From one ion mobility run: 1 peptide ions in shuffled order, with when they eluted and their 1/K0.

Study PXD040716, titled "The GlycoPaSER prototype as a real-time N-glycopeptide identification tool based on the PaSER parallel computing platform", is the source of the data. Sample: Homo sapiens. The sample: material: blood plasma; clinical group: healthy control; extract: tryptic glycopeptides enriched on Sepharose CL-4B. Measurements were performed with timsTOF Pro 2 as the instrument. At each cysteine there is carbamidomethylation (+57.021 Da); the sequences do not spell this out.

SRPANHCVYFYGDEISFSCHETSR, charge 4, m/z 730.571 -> 1/K0 0.968, RT 13.9 min